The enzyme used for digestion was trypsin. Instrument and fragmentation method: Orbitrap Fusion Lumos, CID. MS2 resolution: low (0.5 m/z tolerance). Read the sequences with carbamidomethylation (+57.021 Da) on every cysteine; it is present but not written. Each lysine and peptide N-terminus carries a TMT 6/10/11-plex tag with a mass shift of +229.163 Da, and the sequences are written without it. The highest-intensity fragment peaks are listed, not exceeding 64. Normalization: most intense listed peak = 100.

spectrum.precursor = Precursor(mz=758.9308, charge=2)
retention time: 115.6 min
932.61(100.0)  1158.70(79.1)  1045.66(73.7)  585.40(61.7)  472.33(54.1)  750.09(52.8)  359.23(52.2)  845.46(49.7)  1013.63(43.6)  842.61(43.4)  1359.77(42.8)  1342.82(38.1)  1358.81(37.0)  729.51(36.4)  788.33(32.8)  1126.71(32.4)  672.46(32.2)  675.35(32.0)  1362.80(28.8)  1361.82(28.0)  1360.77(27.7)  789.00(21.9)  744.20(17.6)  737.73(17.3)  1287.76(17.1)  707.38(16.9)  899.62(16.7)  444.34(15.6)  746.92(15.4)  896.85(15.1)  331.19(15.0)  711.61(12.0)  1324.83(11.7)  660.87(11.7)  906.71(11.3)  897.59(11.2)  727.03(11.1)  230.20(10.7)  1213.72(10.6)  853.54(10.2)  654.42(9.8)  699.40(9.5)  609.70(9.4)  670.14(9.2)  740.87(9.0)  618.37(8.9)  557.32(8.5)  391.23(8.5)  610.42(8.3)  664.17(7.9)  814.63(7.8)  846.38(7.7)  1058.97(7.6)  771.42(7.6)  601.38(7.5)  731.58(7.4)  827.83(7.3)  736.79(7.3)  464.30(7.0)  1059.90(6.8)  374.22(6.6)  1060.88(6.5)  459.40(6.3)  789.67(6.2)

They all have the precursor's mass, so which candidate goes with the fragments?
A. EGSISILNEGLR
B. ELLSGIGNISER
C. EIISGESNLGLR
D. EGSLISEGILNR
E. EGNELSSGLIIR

Chosen: B (ELLSGIGNISER).

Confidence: high, 99%
Identified fragments: a1 = 331.19; b1 = 359.23; y3-NH3 = 374.22; y3 = 391.23; a2 = 444.34; b2 = 472.33; a3 = 557.32; b3 = 585.40; y5-NH3 = 601.38; y5 = 618.37; b4-H2O = 654.42; b4 = 672.46; y6 = 675.35; b5-H2O = 711.61; b5 = 729.51; precursor-H2O 2+ = 750.09; y7-NH3 = 771.42; y7 = 788.33; a6 = 814.63; b6 = 842.61; y8 = 845.46; y8 iso1 = 846.38; b7 = 899.62; y9 = 932.61; b8 = 1013.63; y10 = 1045.66; b9 = 1126.71; y11 = 1158.70; b10 = 1213.72; b11-H2O = 1324.83; b11 = 1342.82